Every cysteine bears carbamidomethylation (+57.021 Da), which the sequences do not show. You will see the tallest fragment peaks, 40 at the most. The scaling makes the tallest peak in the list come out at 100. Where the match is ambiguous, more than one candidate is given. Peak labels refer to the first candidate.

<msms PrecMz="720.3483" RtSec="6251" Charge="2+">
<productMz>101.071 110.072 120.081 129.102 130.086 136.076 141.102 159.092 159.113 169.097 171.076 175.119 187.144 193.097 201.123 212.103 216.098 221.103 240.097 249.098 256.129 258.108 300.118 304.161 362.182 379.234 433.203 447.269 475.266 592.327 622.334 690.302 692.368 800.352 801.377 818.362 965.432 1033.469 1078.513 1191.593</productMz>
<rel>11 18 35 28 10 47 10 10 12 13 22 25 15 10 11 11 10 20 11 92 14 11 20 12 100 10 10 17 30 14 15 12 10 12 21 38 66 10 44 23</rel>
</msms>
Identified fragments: y1+ +R 175.119, y2+ +E 304.161, y3+ +E 433.203, y5+ +QE 690.302, y6+ +Q 818.362, y7+ +F 965.432, y8+ +L 1078.513, y9+ +L 1191.593, b2+ +(-17.03)-QH 249.098, b3+ +L 362.182, b4+ +L 475.266, b5+ +F 622.334, y6-H2O+ 800.352, a2+ 221.103, a4+ 447.269, QE-H2O internal 240.097, QE internal 258.108, imm Q 101.071, imm H 110.072, imm F 120.081
First choice: (-17.03)-QHLLFQQEEER [confident]
Modifications: cyclisation to pyroglutamate on the N-terminus
Theoretical neutral mass: 1438.6841 Da
Intensity explained: 66%
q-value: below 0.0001
Protein's organism: Homo sapiens
Observed mass: 1438.682 Da

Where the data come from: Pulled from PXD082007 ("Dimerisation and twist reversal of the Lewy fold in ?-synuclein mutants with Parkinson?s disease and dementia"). The origin of the sample is Homo sapiens. Recorded for this sample: material: brain; extract: sarkosyl-insoluble fraction; clinical group: Parkinson's disease; method: label-free LC-MS/MS, Q Exactive Plus. Peptides were generated by digestion with trypsin. The data were collected using HCD fragmentation.